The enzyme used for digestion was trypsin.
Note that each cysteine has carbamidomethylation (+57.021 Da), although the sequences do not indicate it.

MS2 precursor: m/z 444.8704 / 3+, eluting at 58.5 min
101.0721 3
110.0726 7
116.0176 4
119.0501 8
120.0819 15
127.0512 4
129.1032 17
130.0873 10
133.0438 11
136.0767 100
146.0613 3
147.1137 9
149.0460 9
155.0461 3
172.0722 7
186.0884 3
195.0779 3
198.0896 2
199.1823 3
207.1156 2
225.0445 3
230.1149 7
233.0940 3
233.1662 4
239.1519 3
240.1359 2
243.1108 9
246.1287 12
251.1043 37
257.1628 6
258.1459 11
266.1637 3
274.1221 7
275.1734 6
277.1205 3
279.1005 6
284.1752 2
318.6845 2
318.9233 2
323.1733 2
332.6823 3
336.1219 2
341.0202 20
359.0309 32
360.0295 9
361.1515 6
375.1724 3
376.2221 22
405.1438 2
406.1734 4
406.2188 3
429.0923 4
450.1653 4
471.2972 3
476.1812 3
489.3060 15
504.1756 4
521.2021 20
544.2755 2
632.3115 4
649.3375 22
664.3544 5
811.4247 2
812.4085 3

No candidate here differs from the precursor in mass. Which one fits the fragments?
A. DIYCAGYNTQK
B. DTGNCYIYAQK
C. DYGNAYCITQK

Option C, DYGNAYCITQK.

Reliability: 90%
Fragment assignments: 147.11 y1, 275.17 y2, 376.22 y3, 489.31 y4, 649.34 y5, 812.41 y6, 279.10 b2, 336.12 b3, 450.17 b4, 521.20 b5, 129.10 y1-H2O, 130.09 y1-NH3, 257.16 y2-H2O, 258.15 y2-NH3, 471.30 y4-H2O, 632.31 y5-NH3, 504.18 b5-NH3, 251.10 a2, 172.07 int. GN, 186.09 int. NA, 230.11 int. TQ, 243.11 int. GNA, 246.13 int. CI-CO, 274.12 int. CI, 375.17 int. CIT, 406.17 int. YGNA, 101.07 immonium Q, 133.04 immonium C(cam), 136.08 immonium Y